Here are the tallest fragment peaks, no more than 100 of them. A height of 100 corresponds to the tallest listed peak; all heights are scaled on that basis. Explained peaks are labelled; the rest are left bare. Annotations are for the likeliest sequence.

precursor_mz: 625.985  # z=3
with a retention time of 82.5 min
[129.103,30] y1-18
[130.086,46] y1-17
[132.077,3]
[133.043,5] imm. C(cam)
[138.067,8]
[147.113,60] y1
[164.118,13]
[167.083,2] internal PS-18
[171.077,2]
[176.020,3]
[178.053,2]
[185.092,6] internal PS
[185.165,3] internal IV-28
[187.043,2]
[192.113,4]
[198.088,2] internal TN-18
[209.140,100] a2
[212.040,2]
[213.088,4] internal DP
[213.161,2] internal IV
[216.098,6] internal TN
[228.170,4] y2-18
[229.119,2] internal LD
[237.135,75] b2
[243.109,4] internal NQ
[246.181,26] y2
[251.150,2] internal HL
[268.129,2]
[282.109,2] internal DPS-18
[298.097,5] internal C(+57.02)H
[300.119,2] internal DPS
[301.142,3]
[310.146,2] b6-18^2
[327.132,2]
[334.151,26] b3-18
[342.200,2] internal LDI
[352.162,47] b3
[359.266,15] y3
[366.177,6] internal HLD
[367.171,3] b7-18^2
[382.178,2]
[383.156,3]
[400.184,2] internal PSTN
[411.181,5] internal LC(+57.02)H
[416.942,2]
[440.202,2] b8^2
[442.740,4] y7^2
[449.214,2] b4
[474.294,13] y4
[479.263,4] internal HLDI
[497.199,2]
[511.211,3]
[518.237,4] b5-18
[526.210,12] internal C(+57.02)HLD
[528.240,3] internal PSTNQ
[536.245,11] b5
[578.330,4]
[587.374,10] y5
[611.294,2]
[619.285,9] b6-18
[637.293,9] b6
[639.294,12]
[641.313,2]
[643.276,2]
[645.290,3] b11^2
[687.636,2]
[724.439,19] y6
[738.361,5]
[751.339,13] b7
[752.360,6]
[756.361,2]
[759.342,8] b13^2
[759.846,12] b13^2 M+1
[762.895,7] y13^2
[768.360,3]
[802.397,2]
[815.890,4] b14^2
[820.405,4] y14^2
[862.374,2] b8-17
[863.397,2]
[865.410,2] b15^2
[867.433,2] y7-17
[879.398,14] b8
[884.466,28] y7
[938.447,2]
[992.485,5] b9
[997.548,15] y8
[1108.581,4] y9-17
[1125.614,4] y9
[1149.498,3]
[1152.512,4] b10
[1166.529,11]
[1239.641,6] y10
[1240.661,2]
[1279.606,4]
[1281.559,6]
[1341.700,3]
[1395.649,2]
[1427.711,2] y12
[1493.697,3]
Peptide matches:
1. HVDPSTNQLC(+57.02)HLDIVK (0.99)
Modified residues: carbamidomethylation on C10
Share of listed intensity explained: 84%
Bond coverage: 14 of 15
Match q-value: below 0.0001
Taxon: Leishmania tarentolae
Residues whose order the peaks leave open: H1-V2

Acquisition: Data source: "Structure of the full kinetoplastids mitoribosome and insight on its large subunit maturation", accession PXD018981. Species listed for the study: Leishmania tarentolae and Trypanosoma cruzi cruzi. The proteins had been digested by trypsin. Spectra were acquired on Q Exactive.